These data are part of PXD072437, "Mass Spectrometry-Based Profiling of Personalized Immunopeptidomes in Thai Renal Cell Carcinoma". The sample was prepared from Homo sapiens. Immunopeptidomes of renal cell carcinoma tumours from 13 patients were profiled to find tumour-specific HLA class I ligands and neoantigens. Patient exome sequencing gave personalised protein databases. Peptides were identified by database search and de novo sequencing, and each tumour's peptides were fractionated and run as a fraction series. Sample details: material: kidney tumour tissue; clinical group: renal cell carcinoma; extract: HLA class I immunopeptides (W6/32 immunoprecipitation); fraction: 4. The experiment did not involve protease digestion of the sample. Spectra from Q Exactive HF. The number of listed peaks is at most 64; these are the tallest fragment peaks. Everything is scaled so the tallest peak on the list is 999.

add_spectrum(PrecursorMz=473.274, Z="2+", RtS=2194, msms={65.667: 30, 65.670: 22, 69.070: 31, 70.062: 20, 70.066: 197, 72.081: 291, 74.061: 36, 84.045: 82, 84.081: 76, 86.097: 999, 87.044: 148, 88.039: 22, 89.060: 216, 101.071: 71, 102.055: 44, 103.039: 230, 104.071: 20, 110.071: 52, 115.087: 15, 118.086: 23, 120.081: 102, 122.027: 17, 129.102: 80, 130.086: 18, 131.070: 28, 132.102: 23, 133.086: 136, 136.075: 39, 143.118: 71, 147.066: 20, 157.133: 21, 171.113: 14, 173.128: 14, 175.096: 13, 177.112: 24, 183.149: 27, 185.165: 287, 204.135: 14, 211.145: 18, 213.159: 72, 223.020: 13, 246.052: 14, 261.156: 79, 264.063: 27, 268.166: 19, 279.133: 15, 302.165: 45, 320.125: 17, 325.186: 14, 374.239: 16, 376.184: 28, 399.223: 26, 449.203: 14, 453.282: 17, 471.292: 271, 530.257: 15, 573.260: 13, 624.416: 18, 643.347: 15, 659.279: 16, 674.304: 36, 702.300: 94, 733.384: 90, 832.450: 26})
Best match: IVFDPLGGK
Reliability: 0.99
Formula: C45H72N10O12; Monoisotopic mass: 944.5331 Da; Species: Homo sapiens
Ions assigned: 70.066 imm(P), 72.081 imm(V), 84.081 imm(K-NH3), 86.097 imm(L/I), 88.039 imm(D), 120.081 imm(F), 129.102 y1-H2O, 130.086 y1-NH3, 143.118 int LG-CO, 171.113 int LG, 183.149 int PL-CO, 185.165 a2, 204.135 y2, 211.145 int PL, 213.159 b2, 261.156 y3, 268.166 int PLG, 325.186 int PLGG, 374.239 y4, 471.292 y5, 733.384 y7, 832.450 y8